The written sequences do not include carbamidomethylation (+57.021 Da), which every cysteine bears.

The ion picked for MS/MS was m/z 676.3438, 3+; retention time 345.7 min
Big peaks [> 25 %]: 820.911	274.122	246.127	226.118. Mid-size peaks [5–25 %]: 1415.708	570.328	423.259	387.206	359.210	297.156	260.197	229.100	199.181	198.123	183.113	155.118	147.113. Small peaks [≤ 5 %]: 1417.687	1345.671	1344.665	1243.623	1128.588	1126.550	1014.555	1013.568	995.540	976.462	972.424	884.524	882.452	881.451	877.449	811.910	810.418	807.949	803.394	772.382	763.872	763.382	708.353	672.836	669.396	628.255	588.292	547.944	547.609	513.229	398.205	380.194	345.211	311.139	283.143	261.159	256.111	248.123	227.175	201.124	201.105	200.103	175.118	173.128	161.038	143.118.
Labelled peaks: 147.113 = y1 +K; 260.197 = y2 +L; 423.259 = y3 +Y; 570.328 = y4 +F; 669.396 = y5 +V; 884.524 = y7 +SK; 1013.568 = y8 +E; 1128.588 = y9 +D; 1243.623 = y10 +D; 1344.665 = y11 +T; 672.836 = y11++; 1415.708 = y12 +A; 708.353 = y12++; 772.382 = y13++ +Q; 820.911 = y14++ +P; 547.609 = y14+++; 877.449 = y15++ +I; 274.122 = b2 +CL; 387.206 = b3 +I; 763.382 = y13-H2O++; 763.872 = y13-NH3++; 811.910 = y14-H2O++; 256.111 = b2-H2O; 246.127 = a2; 359.210 = a3; 198.123 = PQ-CO internal; 199.181 = LI-CO internal; 200.103 = QA internal; 226.118 = PQ internal; 227.175 = LI internal; 283.143 = FY-CO internal; 297.156 = PQA internal; 311.139 = FY internal; 398.205 = PQAT internal; 513.229 = PQATD internal; 628.255 = PQATDD internal; 547.944 = y14+++ isotope; 1345.671 = y11 isotope
What it could be: {"CLIPQATDDESKVFYLK": 0.99}
Modifications: only the fixed ones
Monoisotopic mass: 2026.0081 Da
Precursor error: +0.7 ppm
Explained intensity: 86%
Bonds covered: 14 of 16
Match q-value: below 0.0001

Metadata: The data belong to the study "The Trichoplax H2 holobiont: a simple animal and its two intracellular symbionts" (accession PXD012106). Organism(s): Trichoplax sp. H2. Sample details: material: whole animals. Protease: trypsin. Fragmentation was carried out by HCD, with Q Exactive as the instrument.